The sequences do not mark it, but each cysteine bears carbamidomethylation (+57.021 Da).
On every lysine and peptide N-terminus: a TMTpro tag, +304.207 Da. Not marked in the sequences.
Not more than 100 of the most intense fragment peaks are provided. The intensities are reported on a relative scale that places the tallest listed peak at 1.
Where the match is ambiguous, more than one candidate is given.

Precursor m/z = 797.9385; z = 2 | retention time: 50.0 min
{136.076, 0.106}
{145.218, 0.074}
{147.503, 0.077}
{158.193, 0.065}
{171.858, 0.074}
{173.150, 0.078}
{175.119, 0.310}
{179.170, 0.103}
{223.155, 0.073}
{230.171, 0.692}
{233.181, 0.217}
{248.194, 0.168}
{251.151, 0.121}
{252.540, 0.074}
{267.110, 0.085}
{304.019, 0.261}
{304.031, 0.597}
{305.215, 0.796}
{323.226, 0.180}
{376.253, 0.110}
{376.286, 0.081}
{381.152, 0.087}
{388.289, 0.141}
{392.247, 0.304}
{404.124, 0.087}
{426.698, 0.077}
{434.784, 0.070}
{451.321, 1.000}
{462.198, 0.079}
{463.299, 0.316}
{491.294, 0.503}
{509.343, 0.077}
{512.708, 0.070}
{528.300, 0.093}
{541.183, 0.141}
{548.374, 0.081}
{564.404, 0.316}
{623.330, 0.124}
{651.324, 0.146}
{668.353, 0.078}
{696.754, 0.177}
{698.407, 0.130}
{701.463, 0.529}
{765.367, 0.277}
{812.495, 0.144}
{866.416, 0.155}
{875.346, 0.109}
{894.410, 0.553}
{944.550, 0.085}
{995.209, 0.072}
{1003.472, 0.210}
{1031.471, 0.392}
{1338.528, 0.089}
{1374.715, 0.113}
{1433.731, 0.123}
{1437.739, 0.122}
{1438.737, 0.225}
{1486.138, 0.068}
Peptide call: WCNEHLK
Conf.: 0.99
PTMs: only the fixed ones
Elemental formula: C59[13C]14H113N15[15N]4O18S
Calculated mass: 1593.8583 Da
Intensity explained: 50%
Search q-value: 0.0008
Neutral mass: 1593.862 Da
Order not shown by the fragments: none
Peak identities: y1 451.321; intact tag 305.215; b4 894.410; y3 701.463; b1 491.294; b5 1031.471; a1 463.299; y2 564.404; b3 765.367; a5 1003.472; a4 866.416; b2 651.324; y4-H2O 812.495; CNEH internal 541.183; a2 623.330; CNE internal 404.124; NEH internal 381.152; y5 944.550

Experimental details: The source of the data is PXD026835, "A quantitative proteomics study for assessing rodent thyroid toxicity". Source organism: Rattus norvegicus. The sample: strain: Wistar (RjHan:WI), male; material: liver; fraction: 1. Proteolysis was carried out with trypsin. Recorded with HCD fragmentation (instrument: Q Exactive HF).